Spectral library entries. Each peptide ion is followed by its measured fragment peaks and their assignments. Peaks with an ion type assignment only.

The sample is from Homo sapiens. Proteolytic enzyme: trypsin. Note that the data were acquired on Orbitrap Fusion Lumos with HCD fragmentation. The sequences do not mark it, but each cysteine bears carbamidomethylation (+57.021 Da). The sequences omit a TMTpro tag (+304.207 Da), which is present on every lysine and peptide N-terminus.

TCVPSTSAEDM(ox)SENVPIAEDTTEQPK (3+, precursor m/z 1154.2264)
183.15 8 PI-CO internal
211.14 4 PI internal
263.07 2 DM(ox) internal
282.18 4 PIA internal
331.12 2 SEN internal
406.26 4 b1
411.22 7 PIAE internal
430.19 2 SENV internal
451.32 6 y1
526.25 5 PIAED internal
548.37 100 y2
566.29 10 b2
573.25 3 PSTSAE internal
637.37 10 a3
658.42 6 y3-H2O
659.41 8 y3-NH3
665.36 54 b3
676.43 7 y3
766.91 4 y11²⁺
805.47 7 y4
849.45 7 b5
906.52 8 y5
950.49 9 b6
1007.57 7 y6
1037.52 9 b7
1108.56 10 b8
1122.59 7 y7
1237.61 14 b9
1251.64 6 y8
1322.67 10 y9
1352.63 10 b10
1499.67 4 b11
1514.80 3 y11-H2O
1532.81 34 y11
1829.79 4 b14
1928.86 6 b15
Match probability: 0.99

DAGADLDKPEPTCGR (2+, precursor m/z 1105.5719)
175.12 4 y1
232.14 4 y2
305.21 8 intact tag
392.17 4 y3
420.24 27 b1
491.28 7 b2
548.30 7 b3
573.24 3 y5-NH3
590.27 45 y5
591.34 4 a4
619.34 7 b4
624.84 20 y8²⁺
719.31 4 y6
734.36 28 b5
738.89 18 y10²⁺
810.94 4 b10²⁺
816.37 28 y7
847.45 6 b6
895.96 22 y14²⁺
944.47 3 b7-H2O
962.47 51 b7
1096.56 11 parent-H2O²⁺
1097.06 23 parent-NH3²⁺
1230.66 3 y8-H2O
1231.64 5 y8-NH3
1248.67 100 y8
1363.69 6 y9
1394.77 17 b8
1476.78 33 y10
1591.80 6 y11
1620.86 11 b10
1662.83 4 y12
1719.87 7 y13
1790.90 27 y14
Match probability: 0.99

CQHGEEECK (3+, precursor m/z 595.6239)
110.07 70 immonium H
187.07 11 GE internal
195.09 6 HG internal
305.21 14 intact tag
306.18 12 y2²⁺
316.11 6 GEE internal
365.69 52 b3²⁺
394.20 81 b4²⁺
450.21 6 b5-NH3²⁺
451.32 61 y1
458.72 86 b5²⁺
465.25 41 b1
523.24 59 b6²⁺
565.31 22 a2
587.76 31 b7²⁺
589.62 23 parent-H2O³⁺
593.30 100 b2
611.35 84 y2
667.78 10 b8²⁺
702.37 21 a3
722.38 12 y3-H2O
730.36 34 b3
740.39 55 y3
851.42 15 y4-H2O
869.44 52 y4
916.43 13 b5
980.47 8 y5-H2O
998.48 22 y5
1037.49 10 y6-H2O
1045.47 11 b6
1055.50 70 y6
1174.51 12 b7
1192.56 9 y7
Match probability: 0.99

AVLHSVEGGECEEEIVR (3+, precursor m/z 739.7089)
110.07 52 immonium H
175.12 13 y1
225.10 6 HS internal
290.08 4 EC internal
363.24 53 b4²⁺
376.25 8 b1
387.27 8 y3
397.75 63 b5-H2O²⁺
406.75 70 b5²⁺
447.28 21 b6-H2O²⁺
456.29 6 b6²⁺
475.32 35 b2
511.80 5 b7-H2O²⁺
516.31 9 y4
520.81 12 b7²⁺
549.32 7 b8²⁺
577.83 3 b9²⁺
588.40 100 b3
642.35 7 b10²⁺
645.36 10 y5
725.46 7 b4
733.71 17 parent-H2O³⁺
774.40 7 y6
806.36 5 y14-H2O²⁺
815.36 4 y14²⁺
915.93 4 b14²⁺
934.43 17 y7
1063.47 7 y8
1120.49 21 y9
1177.51 73 y10
1288.55 14 y11-H2O
1306.56 74 y11
1405.62 33 y12
1474.65 6 y13-H2O
1492.66 47 y13
1629.72 6 y14
Match probability: 0.99